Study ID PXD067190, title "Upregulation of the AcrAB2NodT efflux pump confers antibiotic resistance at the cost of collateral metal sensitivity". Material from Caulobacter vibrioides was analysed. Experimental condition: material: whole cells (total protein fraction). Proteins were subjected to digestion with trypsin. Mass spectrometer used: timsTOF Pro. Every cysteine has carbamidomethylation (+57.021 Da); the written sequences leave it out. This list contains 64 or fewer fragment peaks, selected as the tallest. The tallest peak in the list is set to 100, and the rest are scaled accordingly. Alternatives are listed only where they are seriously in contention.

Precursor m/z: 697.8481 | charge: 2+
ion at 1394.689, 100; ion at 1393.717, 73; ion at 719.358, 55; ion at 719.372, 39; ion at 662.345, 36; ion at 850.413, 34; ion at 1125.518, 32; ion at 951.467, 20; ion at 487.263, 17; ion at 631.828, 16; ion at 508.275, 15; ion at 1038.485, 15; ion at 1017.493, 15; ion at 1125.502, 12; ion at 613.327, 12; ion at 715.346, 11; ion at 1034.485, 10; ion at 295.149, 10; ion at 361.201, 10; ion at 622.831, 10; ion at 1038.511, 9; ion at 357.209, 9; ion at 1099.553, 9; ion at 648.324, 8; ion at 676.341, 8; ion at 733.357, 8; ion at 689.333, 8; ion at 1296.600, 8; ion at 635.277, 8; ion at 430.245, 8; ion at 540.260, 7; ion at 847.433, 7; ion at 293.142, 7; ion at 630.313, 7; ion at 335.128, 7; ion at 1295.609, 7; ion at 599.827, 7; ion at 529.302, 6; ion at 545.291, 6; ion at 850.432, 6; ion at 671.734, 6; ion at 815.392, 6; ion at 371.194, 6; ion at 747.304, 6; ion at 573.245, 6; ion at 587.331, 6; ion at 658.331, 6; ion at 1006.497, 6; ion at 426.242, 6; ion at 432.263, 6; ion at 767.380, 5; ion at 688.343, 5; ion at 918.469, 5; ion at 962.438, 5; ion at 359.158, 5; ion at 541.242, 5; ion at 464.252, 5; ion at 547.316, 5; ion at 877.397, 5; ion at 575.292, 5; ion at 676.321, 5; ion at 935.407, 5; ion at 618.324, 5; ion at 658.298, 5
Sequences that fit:
* VGLSSTMGPGFKVD (secure, 99%)
Molecular formula: C61H99N15O20S | Calculated mass: 1393.6912 Da | Share of listed intensity explained: 50% | Backbone bonds with an ion: 9 of 13 | Source protein: Large ribosomal subunit protein uL1 (rplA, Q9AAG0) | Location: 210-223 | Neutral mass: 1393.682 Da | Specificity: one end was not made by the enzyme | Residues whose order the peaks leave open: G2-L3, P9-G10, K12-D14
Peak labels:
y3+: 361.201
y4+: 508.275
y6+: 662.345
y7+: 719.372
y8+: 850.413
y9+: 951.467
y10+: 1038.485
y11+: 1125.518
y13+: 1295.609
y13++: 648.324
b4+: 357.209
b6+: 545.291
b7+: 676.341
b8+: 733.357
b11+: 1034.485
b5-H2O+: 426.242
b7-H2O+: 658.331
b8-H2O+: 715.346
b13-NH3++: 622.831
a11+: 1006.497
precursor-NH3++: 689.333
precursor+: 1394.689
internal-PGFK: 430.245